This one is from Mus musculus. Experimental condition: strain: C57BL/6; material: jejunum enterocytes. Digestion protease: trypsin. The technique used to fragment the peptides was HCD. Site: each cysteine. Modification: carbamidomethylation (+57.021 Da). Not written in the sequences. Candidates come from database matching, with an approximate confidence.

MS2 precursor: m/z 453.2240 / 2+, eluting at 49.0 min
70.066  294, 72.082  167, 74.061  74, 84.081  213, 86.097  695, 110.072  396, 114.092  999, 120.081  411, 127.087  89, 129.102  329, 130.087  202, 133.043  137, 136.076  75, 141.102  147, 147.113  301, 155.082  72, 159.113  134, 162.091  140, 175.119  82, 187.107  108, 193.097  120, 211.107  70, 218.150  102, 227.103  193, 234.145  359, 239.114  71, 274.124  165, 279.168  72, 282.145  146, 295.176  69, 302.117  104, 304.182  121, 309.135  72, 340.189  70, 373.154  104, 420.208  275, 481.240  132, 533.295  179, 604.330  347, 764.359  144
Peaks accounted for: Imm-V at 72.08; Imm-K-NH3 at 84.08; Imm-L/I at 86.10; a1 at 114.09; y1-H2O at 129.10; y1-NH3 at 130.09; Imm-C(cam) at 133.04; y1 at 147.11; y2 at 234.15; a2 at 274.12; b2 at 302.12; b3 at 373.15; y4 at 420.21; y5 at 533.30; y6 at 604.33; y7 at 764.36
Shortlist:
  (ac)-VCALGESK - fairly confident, 90%
Modified residues: acetylation on the N-terminus
Error: +1.1 ppm
Explained intensity: 59%
Bonds covered: 6 of 7
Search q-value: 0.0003
From protein: WD repeat-containing protein 1 (Wdr1, O88342)
Location: 224-231
Taxon: Mus musculus
Order taken from the database: G5-E6